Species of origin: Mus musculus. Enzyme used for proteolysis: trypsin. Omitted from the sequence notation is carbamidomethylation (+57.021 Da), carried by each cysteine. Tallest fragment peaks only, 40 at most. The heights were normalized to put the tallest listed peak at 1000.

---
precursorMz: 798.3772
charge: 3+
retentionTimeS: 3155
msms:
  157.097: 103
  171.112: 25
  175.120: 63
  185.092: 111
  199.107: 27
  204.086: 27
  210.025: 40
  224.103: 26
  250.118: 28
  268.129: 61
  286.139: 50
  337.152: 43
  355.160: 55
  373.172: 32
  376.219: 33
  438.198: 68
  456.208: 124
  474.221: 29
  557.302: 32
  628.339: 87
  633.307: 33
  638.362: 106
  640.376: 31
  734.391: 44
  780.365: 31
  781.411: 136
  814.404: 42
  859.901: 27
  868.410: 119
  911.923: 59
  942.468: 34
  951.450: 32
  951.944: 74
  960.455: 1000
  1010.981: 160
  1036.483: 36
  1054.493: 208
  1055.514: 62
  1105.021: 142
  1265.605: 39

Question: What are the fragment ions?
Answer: y1+ 175.120, y5+ 628.339, y7+ 814.404, y8+ 942.468, y11+ 1265.605, y11++ 633.307, y15++ 868.410, y16++ 911.923, y17++ 960.455, y18++ 1010.981, y19++ 1054.493, y20++ 1105.021, b2+ 185.092, b3+ 286.139, b4+ 373.172, b5+ 474.221, y15-NH3++ 859.901, y17-NH3++ 951.944, b3-H2O+ 268.129, b4-H2O+ 355.160, b5-H2O+ 456.208, b10-NH3+ 951.450, b20-H2O++ 1036.483, a2+ 157.097, int PT-CO 171.112, int PT 199.107

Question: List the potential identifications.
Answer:
- SPTSTPSPGRCPPEQGEPLNER: very strong

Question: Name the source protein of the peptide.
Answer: Sucrase-isomaltase, intestinal (Sis, F8VQM5), residues 43 to 64.

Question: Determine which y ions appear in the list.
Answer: y1, y5, y7, y8, y11, y15, y16, y17, y18, y19 and y20.